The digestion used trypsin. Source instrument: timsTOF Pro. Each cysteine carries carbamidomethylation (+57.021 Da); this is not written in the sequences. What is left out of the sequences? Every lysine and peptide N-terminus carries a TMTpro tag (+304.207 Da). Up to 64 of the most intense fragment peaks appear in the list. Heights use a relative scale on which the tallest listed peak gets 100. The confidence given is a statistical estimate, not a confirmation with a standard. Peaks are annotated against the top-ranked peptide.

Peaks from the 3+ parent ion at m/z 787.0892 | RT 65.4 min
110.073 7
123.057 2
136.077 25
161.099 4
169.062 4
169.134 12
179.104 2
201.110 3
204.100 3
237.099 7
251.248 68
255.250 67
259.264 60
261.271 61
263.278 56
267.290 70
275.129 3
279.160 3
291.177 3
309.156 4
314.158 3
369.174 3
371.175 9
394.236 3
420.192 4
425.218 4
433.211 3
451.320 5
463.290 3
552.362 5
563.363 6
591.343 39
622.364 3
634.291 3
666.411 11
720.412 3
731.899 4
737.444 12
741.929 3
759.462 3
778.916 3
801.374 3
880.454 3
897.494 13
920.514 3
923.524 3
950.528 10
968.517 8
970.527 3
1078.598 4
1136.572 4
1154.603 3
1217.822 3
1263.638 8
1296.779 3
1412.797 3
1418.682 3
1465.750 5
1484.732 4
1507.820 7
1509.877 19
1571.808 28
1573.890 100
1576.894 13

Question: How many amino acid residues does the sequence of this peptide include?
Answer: 16 residues.

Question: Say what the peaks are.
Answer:
451.32 y1+
552.36 y2+
666.41 y3+
737.44 y4+
897.49 y5+
968.52 y6+
463.29 b2+
591.34 b3+
950.53 b6+
1078.60 b7+
720.41 y4-NH3+
880.45 y5-NH3+
1136.57 y8-NH3+
1263.64 y9-H2O+
136.08 imm(Y)

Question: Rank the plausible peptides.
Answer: ASQPVYQQGQACANTK
Estimated probability: 90%

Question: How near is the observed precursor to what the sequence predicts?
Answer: Expected m/z 787.0822; deviation +8.9 ppm.

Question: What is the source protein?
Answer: [F-actin]-monooxygenase MICAL1 (Mical1, A0A9J7JDS3), residues 71 to 86 (shared; other genes: 1).

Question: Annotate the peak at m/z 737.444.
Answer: The m/z 737.444 peak is y4+, meaning the last 4 residues (ANTK), charge 1+.